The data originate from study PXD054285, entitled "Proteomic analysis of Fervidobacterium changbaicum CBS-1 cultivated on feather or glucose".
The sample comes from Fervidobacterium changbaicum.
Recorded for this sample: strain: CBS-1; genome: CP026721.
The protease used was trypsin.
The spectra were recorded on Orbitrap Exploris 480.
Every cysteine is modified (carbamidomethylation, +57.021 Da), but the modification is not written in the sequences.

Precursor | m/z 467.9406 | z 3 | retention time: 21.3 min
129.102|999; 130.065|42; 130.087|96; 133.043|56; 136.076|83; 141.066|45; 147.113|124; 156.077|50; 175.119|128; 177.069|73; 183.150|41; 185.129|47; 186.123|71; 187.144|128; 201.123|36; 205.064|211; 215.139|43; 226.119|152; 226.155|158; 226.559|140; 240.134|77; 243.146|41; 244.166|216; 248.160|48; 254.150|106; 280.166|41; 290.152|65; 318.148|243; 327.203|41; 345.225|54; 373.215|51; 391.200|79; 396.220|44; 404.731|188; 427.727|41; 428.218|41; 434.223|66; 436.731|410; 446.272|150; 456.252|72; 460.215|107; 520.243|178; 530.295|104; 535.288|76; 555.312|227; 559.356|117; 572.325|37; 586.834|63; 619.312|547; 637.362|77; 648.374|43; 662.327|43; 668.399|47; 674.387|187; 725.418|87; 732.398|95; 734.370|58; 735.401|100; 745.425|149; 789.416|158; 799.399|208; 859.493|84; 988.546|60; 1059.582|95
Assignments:
- y1, 175.12
- y3, 345.23
- y4, 446.27
- y10^2+, 530.30
- y5, 559.36
- y11^2+, 586.83
- y12^2+, 637.36
- y6, 674.39
- y8, 859.49
- y9, 988.55
- y10, 1059.58
Suggested sequence: KTIAEGKDLTAVR
Confidence in the match: good, 90%
Molecular formula: C60H108N18O20; Intensity explained: 14%; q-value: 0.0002; Order not shown by the fragments: G6-K7, A11-V12
Likely also present: M(ox)GIVEM(ox)PK, 2+, precursor 468.73. Ions: y1 147.11, b2 205.06, y2 244.17, b3 318.15, y3 391.20, y4 520.24, y5 619.31, y6 732.40, y7 789.42